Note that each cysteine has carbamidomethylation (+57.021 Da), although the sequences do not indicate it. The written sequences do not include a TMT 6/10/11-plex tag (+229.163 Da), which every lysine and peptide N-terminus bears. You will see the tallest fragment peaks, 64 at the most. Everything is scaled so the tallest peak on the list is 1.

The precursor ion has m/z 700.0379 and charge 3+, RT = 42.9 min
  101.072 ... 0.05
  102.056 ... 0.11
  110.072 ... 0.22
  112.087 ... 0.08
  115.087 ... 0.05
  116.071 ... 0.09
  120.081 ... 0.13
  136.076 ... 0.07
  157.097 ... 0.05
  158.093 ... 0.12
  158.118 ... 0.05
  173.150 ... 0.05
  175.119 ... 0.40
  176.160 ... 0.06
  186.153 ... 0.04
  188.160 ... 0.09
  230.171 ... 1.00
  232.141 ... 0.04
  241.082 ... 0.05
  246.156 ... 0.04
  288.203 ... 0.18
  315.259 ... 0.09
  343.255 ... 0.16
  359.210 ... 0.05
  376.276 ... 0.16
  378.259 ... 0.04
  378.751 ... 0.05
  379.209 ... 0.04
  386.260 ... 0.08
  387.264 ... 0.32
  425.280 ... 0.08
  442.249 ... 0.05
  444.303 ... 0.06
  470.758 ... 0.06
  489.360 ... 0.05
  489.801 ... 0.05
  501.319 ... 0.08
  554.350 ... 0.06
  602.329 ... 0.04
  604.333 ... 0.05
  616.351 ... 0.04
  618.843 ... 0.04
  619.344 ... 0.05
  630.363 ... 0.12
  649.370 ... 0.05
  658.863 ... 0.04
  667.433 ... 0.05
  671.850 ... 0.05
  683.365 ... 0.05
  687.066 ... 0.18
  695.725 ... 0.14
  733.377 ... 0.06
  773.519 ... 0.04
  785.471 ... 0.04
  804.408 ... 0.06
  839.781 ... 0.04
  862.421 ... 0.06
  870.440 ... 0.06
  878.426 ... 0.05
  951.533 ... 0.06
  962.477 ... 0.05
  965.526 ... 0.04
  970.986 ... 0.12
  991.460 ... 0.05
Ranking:
* LTCEEEEEKIFGR (prob. 0.99)
PTMs: only the fixed ones
Elemental formula: C85[13C]8H150N20[15N]2O30S
Monoisotopic mass: 2097.0818 Da
Mass error: +4.8 ppm
Share of listed intensity explained: 46%
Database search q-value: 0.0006
Taxon: Mus musculus
Ions assigned: 175.119 -> y1; 232.141 -> y2; 379.209 -> y3; 425.280 -> y5 2+; 489.801 -> y6 2+; 618.843 -> y8 2+; 683.365 -> y9 2+; 878.426 -> y12 2+; 343.255 -> b1; 444.303 -> b2; 604.333 -> b3; 733.377 -> b4; 862.421 -> b5; 991.460 -> b6; 158.093 -> y1-NH3; 315.259 -> a1; 616.351 -> internal-EEK; 102.056 -> Imm-E; 112.087 -> Imm-R-NH3; 120.081 -> Imm-F; 230.171 -> tag ion; 619.344 -> y8 2+ iso1

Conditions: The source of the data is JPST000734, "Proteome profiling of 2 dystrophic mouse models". The analysed material came from Mus musculus. Experimental condition: strain: C57BL/6 background; material: tibialis anterior muscle; health: mixed: healthy and Duchenne muscular dystrophy models; time: 80 weeks of age; multiplexed genotypes: wild type, mdx, mdx52 (3 mice each); fraction: IEF fraction 44. enzyme=trypsin. Data were collected with HCD fragmentation on Q Exactive.